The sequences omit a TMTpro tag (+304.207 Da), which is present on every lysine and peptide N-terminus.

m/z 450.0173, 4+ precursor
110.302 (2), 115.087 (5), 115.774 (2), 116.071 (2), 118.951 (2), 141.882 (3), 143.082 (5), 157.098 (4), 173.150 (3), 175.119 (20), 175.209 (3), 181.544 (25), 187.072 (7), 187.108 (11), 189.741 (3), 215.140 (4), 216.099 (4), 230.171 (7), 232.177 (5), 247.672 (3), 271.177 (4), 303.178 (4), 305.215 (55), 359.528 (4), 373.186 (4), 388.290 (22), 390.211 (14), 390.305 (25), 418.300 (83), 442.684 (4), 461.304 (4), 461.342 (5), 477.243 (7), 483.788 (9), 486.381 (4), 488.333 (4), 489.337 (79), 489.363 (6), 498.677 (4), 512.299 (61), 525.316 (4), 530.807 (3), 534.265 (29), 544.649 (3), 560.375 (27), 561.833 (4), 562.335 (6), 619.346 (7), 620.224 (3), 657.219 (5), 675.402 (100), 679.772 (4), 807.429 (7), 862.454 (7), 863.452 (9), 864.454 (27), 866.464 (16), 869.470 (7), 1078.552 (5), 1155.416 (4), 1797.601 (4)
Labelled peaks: y1 175.12, y2 303.18, y3 390.21, y4 477.24, y5 534.27, y6^2+ 483.79, y7^2+ 512.30, y8^2+ 561.83, y9^2+ 619.35, b1 418.30, b2 489.34, b3 560.38, b4 675.40, y3-NH3 373.19, a1 390.31, a2 461.34, int. AA-CO 115.09, int. AA 143.08, int. VG 157.10, int. AD 187.07, int. SQ 216.10, whole tag 305.22
Best candidate: LAADVGKGSSQR
Assignment confidence: confident
Next best: nothing close
Elemental formula: C64[13C]14H135N19[15N]4O24
Error: -0.0 ppm
Backbone bonds with an ion: 11 of 11
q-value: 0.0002
Species: Mus musculus
Observed mass: 1796.040 Da
Stretches of unproven order: none

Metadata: Sample: Mus musculus. Digestion enzyme: trypsin. Acquisition instrument: Orbitrap Fusion.